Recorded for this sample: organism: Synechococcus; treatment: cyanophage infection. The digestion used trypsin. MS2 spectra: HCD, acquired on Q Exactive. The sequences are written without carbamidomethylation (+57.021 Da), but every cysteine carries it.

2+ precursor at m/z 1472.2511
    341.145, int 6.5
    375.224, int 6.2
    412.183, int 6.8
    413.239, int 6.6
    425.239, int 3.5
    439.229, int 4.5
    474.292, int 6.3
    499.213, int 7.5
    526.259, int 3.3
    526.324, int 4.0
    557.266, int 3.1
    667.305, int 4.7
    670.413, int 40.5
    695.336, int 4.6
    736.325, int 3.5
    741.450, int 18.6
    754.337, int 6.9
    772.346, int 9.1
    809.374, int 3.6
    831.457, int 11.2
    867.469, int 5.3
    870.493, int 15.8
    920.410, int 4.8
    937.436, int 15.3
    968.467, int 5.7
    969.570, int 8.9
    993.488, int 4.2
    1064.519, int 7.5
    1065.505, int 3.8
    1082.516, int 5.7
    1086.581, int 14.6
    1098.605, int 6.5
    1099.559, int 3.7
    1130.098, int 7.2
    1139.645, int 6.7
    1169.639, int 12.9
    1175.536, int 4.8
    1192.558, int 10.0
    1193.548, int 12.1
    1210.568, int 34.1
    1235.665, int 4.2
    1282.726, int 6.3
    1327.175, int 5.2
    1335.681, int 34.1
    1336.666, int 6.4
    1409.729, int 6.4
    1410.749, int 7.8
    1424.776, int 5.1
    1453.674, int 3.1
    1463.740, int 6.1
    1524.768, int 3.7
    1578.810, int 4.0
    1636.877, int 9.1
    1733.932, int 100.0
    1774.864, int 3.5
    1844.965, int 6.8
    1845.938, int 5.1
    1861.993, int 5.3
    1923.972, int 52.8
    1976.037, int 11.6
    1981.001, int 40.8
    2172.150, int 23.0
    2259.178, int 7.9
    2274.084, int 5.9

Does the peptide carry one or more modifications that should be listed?
Nope.

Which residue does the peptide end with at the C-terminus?
Lysine [K].

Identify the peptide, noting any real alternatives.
{"SSVPNEASPVNQPPEQIAEVEAPVVEVK": "99%"}

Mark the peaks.
internal-PNE = 341.15 | y3 = 375.22 | internal-PNEA = 412.18 | internal-IAEV = 413.24 | internal-PVVE = 425.24 | internal-PVNQ = 439.23 | y4 = 474.29 | internal-PNEAS = 499.21 | b7-H2O = 667.31 | y6 = 670.41 | y7 = 741.45 | b8-H2O = 754.34 | b8 = 772.35 | y16^2+ = 867.47 | y8 = 870.49 | b10 = 968.47 | y9 = 969.57 | b11 = 1082.52 | y20^2+ = 1086.58 | y10 = 1098.61 | y21^2+ = 1130.10 | y11 = 1169.64 | b12-H2O = 1192.56 | b12-NH3 = 1193.55 | b12 = 1210.57 | y12 = 1282.73 | y25-NH3^2+ = 1327.18 | y25^2+ = 1335.68 | parent-NH3^2+ = 1463.74 | y15 = 1636.88 | y16 = 1733.93 | b17 = 1774.86 | y17-NH3 = 1844.97 | y17 = 1861.99 | y18 = 1976.04 | y20 = 2172.15 | y21 = 2259.18 | b22 = 2274.08

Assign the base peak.
m/z 1733.932: y16, the last 16 residues (PPEQIAEVEAPVVEVK), charge 1+.

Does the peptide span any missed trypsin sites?
No missed cleavages.

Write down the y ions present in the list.
y3, y4, y6, y7, y8, y9, y10, y11, y12, y15, y16, y17, y18, y20, y21 and y25.